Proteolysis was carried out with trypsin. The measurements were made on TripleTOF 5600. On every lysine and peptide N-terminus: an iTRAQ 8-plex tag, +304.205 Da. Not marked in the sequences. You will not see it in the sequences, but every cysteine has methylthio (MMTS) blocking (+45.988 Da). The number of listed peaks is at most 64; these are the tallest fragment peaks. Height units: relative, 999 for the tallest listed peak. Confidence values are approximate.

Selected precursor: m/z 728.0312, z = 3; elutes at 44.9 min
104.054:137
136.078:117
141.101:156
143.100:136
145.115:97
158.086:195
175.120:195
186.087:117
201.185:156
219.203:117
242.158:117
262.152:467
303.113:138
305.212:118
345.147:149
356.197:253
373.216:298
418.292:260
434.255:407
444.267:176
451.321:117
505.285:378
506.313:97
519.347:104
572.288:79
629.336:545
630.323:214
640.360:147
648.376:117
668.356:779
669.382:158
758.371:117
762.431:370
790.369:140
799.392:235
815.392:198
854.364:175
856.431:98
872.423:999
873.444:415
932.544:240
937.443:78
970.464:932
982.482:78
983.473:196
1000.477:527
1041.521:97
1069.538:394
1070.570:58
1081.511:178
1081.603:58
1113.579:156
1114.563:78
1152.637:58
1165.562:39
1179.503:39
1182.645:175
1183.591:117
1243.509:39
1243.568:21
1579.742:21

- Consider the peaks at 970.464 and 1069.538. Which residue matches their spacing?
  Subtraction gives 99.074, which matches the residue mass of valine (V) (99.068).

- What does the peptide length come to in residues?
  Residue count: 18.

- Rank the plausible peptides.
  EAYMGNVLQGGEGQAPTR [confident, 99%]

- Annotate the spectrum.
  872.423 [y9] | 970.464 [b6] | 668.356 [b3] | 629.336 [y6] | 1000.477 [y10] | 434.255 [b1] | 1069.538 [b7] | 505.285 [b2] | 373.216 [y3] | 356.197 [y3-NH3] | 799.392 [b4] | 815.392 [y8] | 983.473 [y10-NH3] | 175.120 [y1] | 1113.579 [y11] | 640.360 [a3] | 303.113 [MGN internal] | 104.054 [imm M] | 305.212 [whole tag] | 186.087 [QG internal] | 136.078 [imm Y] | 758.371 [y7] | 856.431 [b5] | 982.482 [y10-H2O]